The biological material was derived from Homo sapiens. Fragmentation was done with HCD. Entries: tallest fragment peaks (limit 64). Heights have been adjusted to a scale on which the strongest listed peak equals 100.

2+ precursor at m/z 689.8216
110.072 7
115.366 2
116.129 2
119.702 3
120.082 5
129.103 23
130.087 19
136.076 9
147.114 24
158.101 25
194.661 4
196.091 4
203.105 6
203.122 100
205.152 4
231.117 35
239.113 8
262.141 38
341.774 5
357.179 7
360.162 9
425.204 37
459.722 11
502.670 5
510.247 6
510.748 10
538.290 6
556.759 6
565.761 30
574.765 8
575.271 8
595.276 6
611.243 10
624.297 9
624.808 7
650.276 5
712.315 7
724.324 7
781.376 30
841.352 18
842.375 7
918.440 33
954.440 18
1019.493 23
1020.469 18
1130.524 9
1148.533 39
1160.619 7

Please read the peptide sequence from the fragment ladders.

From precursor m/z 689.8216 and charge 2+, the neutral mass comes to 1377.629 Da.

y series read C-terminus first; origin at water plus a proton (19.018):
y1 147.114: +128.096 = K
y2 262.141: +115.027 = D
y3 425.204: +163.063 = Y
y4 538.290: +113.086 = L/I
y6 781.376: +243.086 = a gap that could be D + Q, or E + N, or G + W
y7 918.440: +137.064 = H
y8 1019.493: +101.053 = T
y9 1148.533: +129.040 = E
What remains between the final y ion and the whole peptide (MH+)? 230.10 = a gap that could be E + T, or M + V

b series | from N-terminus | start H+ (1.007):
b2 231.117: +230.110 = a gap that could be E + T, or M + V
b3 360.162: +129.045 = E
b(n) 712.315: +352.153 = an open gap
b(n) 841.352: +129.037 = E
b(n) 954.440: +113.088 = L/I
From the final b ion to the whole peptide (MH+ minus water): 406.19 = an open gap

The complement of y 781.376 lies 114.05 from b 712.315: N

From these steps alone: (230.110 Da)ETHNELYDK. Any L could be I.

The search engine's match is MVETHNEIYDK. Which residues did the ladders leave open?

The gap of 230.110 is MV, calculated 230.109.
Peptide mass: 1377.623 Da (calculated).

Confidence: 99%
Peaks accounted for: 147.11 = y1 | 262.14 = y2 | 425.20 = y3 | 538.29 = y4 | 781.38 = y6 | 918.44 = y7 | 459.72 = y7++ | 1019.49 = y8 | 510.25 = y8++ | 1148.53 = y9 | 574.77 = y9++ | 624.30 = y10++ | 231.12 = b2 | 360.16 = b3 | 712.32 = b6 | 841.35 = b7 | 954.44 = b8 | 129.10 = y1-H2O | 130.09 = y1-NH3 | 1130.52 = y9-H2O | 565.76 = y9-H2O++ | 203.12 = a2 | 239.11 = internal-TH | 357.18 = internal-NEI | 110.07 = H immonium | 136.08 = Y immonium | 575.27 = y9++ isotope